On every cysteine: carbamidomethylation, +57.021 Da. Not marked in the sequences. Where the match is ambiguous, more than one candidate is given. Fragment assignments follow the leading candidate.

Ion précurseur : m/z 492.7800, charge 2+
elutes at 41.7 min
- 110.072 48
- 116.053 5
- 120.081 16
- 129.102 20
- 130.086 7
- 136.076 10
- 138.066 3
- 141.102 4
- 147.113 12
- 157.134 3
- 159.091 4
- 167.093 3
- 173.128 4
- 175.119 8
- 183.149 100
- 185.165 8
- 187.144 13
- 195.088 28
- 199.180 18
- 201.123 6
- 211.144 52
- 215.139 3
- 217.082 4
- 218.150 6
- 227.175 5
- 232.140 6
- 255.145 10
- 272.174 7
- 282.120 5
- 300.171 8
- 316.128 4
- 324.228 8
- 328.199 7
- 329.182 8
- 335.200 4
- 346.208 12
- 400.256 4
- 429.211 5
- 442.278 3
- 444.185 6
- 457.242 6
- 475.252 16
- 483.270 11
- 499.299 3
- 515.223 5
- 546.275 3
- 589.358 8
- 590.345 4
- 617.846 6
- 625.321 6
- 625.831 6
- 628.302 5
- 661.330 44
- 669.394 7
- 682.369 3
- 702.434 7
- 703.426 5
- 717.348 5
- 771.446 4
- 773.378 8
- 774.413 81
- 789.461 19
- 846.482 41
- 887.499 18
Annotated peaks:
129.102 → y(1)-H2O
130.086 → y(1)-NH3
147.113 → y(1)
159.091 → W immonium
183.149 → a(2)
199.180 → internal II-CO
201.123 → y(2)-NH3
211.144 → b(2)
218.150 → y(2)
227.175 → internal II
272.174 → internal IW-CO
300.171 → internal IW
316.128 → internal WE
324.228 → b(3)
328.199 → y(3)-H2O
329.182 → y(3)-NH3
346.208 → y(3)
429.211 → internal IWE
444.185 → internal WEQ
457.242 → y(4)-H2O
475.252 → y(4)
515.223 → internal WEQA
661.330 → y(5)
774.413 → y(6)
887.499 → y(7)
Top hit: PIIWEQAK, secure
Modified residues: none; Molecular formula: C47H73N11O12; Intensity explained: 58%; From protein: Nucleoporin p54 (NUP54, Q7Z3B4); Protein positions: 306-313; Taxon: Homo sapiens; Observed mass: 983.545 Da; Order not shown by the fragments: none

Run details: The sample originates from Homo sapiens. MS2 fragmentation method: HCD.